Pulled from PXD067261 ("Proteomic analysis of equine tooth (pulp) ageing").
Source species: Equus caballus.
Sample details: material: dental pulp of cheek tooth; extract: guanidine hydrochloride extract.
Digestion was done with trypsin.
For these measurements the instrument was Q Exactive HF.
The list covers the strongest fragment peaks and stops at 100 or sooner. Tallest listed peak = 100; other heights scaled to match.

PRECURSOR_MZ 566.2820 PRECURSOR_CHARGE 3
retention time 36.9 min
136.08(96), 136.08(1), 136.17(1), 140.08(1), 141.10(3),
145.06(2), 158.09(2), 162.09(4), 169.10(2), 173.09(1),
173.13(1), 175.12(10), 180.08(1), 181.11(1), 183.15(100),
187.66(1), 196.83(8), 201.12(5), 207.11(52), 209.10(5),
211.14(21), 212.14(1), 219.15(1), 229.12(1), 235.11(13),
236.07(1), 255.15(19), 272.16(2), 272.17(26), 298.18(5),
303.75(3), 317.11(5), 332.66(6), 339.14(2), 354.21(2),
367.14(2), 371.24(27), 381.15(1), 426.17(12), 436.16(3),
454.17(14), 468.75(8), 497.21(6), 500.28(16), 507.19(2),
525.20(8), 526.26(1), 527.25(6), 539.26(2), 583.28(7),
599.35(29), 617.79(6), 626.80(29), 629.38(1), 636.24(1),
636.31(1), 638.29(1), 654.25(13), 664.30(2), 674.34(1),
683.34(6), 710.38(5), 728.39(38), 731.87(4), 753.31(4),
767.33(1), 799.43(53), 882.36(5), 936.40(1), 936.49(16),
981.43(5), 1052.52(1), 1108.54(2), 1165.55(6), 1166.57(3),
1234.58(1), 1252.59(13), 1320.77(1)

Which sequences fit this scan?
YAPISGGDHAEVEVPR
P(correct): 0.99

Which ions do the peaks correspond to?
175.12 [y1], 272.17 [y2], 371.24 [y3], 500.28 [y4], 599.35 [y5], 728.39 [y6], 799.43 [y7], 936.49 [y8], 468.75 [y8^2], 526.26 [y9^2], 1108.54 [y10], 1165.55 [y11], 583.28 [y11^2], 1252.59 [y12], 626.80 [y12^2], 683.34 [y13^2], 731.87 [y14^2], 235.11 [b2], 158.09 [y1-NH3], 255.15 [y2-NH3], 354.21 [y3-NH3], 710.38 [y6-H2O], 1234.58 [y12-H2O], 617.79 [y12-H2O^2], 674.34 [y13-H2O^2], 207.11 [a2], 141.10 [int. AP-CO], 145.06 [int. SG], 169.10 [int. AP], 173.13 [int. IS-CO], 181.11 [int. HA-CO], 183.15 [int. PI-CO], 201.12 [int. IS], 209.10 [int. HA], 211.14 [int. PI], 229.12 [int. EV], 298.18 [int. PIS], 317.11 [int. SGGD], 367.14 [int. GGDH], 381.15 [int. GDHA], 527.25 [int. PISGGD], 136.08 [Y immonium]